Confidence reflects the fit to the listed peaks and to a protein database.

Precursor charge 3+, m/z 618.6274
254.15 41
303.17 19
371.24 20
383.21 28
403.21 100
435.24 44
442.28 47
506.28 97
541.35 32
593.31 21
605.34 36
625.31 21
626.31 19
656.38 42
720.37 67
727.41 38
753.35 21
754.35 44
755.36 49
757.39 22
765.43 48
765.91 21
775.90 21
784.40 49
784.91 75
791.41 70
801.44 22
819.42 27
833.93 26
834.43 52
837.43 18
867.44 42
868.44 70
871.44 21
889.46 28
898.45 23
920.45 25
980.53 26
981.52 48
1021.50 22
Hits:
* TSTGFGPGGATEADVALM(ox)R (90%)
Modifications: oxidation on M18
Elemental formula: C77H124N22O29S
Theoretical neutral mass: 1852.8625 Da
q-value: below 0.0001
From protein: Deoxyribose-phosphate aldolase (deoC, A0A7Y4IIG1)
Location: 205-223
Order taken from the database: T1-A10, L17-R19
Peak labels:
254.15 41 n/a
303.17 19 y5++
371.24 20 y3-CH4SO
383.21 28 n/a
403.21 100 n/a
435.24 44 y3
442.28 47 y4-CH4SO
506.28 97 y4
541.35 32 y5-CH4SO
593.31 21 n/a
605.34 36 y5
625.31 21 n/a
626.31 19 n/a
656.38 42 y6-CH4SO
720.37 67 y6
727.41 38 y7-CH4SO
753.35 21 n/a
754.35 44 n/a
755.36 49 n/a
757.39 22 n/a
765.43 48 n/a
765.91 21 n/a
775.90 21 n/a
784.40 49 n/a
784.91 75 n/a
791.41 70 y7
801.44 22 n/a
819.42 27 n/a
833.93 26 n/a
834.43 52 n/a
837.43 18 n/a
867.44 42 n/a
868.44 70 n/a
871.44 21 n/a
889.46 28 n/a
898.45 23 n/a
920.45 25 y8
980.53 26 n/a
981.52 48 n/a
1021.50 22 y9

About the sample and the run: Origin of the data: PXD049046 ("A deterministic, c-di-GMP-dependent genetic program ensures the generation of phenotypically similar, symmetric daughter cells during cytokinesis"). Derived from Myxococcus xanthus. The sample: material: cells; treatment: biotin 100 µM and cephalexin 35 µg/ml; time: 4 h; medium: 1% CTT liquid medium; extract: streptavidin enrichment of biotinylated proteins, on-bead tryptic digest. The enzyme used for digestion was trypsin. Peptides were fragmented with HCD and the spectra were recorded on Orbitrap Exploris 480.